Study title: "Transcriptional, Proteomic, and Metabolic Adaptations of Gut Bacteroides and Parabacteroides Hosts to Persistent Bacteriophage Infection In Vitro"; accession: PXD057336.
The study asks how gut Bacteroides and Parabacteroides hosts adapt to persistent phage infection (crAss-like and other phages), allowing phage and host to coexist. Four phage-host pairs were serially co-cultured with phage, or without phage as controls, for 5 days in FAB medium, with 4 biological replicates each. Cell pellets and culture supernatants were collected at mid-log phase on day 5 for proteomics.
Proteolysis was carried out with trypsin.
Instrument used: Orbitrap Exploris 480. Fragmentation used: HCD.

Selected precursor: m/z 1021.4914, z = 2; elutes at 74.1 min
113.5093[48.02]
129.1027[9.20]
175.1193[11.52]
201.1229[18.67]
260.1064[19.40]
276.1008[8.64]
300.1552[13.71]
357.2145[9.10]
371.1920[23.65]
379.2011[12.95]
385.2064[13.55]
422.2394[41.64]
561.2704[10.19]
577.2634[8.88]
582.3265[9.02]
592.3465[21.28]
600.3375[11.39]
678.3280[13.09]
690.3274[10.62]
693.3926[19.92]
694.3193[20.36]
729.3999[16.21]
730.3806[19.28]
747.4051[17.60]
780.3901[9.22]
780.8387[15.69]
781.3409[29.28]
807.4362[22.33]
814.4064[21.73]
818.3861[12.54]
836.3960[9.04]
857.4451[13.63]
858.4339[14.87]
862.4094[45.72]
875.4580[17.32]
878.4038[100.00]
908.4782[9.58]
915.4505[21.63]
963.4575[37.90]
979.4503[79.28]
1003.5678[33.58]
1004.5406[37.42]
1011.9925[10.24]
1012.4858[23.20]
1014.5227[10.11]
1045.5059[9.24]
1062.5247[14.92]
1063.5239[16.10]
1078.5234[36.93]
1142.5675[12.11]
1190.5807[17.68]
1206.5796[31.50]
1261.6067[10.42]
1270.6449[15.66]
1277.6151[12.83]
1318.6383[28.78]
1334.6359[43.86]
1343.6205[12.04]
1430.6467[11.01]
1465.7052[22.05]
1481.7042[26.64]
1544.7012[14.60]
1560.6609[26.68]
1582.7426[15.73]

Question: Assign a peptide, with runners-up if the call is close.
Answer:
* SIMQTFGAQVTPSPSM[Oxidation]STR [0.99]

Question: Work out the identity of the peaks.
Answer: y1 175.1193, y6 694.3193, y8 878.4038, y9 979.4503, y10 1078.5234, y11 1206.5796, y12 1277.6151, y13 1334.6359, y14 1481.7042, y15 1582.7426, b2 201.1229, b5 561.2704, b8 836.3960, b10 1063.5239, y8-CH4SO 814.4064, y9-CH4SO 915.4505, y10-CH4SO 1014.5227, y13-CH4SO 1270.6449, b6-H2O 690.3274, b8-H2O 818.3861, b10-H2O 1045.5059, parent-H2O++ 1012.4858, internal-VTPS 385.2064

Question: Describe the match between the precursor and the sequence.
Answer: The mass error is +3.6 ppm, as the calculated m/z is 1021.4877.